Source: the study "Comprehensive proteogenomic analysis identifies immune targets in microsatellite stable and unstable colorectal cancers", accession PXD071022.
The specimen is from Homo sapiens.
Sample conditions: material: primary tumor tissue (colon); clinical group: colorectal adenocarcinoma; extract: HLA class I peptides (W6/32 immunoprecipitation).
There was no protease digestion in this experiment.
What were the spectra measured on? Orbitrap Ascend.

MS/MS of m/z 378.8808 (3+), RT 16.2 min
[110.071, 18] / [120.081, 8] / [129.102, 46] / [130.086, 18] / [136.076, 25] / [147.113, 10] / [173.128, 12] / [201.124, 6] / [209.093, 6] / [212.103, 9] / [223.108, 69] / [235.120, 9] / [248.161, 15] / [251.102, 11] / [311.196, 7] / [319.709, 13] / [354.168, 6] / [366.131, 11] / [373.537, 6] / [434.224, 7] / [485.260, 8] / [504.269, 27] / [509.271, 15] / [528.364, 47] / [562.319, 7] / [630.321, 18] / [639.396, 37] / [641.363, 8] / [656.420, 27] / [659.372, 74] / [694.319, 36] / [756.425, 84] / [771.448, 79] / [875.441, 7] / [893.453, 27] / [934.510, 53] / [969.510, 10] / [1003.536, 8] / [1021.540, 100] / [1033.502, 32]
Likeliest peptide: LSYDQPRKK - 99%
Modified residues: none
Formula: C50H83N15O15
Calculated mass: 1133.6193 Da
Precursor mass error: +1.1 ppm
Explained intensity: 55%
Cleavages seen: 6 of 8
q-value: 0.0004
Protein: Elongin-A (ELOA, Q14241)
Protein positions: 411-419
Taxon: Homo sapiens
Observed mass: 1133.621 Da
Fragment assignments: 129.102 y1-H2O, 130.086 y1-NH3, 136.076 immonium Y, 147.113 y1, 173.128 a2, 201.124 b2, 223.108 int. SY-CO, 251.102 int. SY, 366.131 int. SYD, 528.364 y4, 639.396 y5-NH3, 656.420 y5, 771.448 y6, 934.510 y7, 1003.536 y8-H2O, 1021.540 y8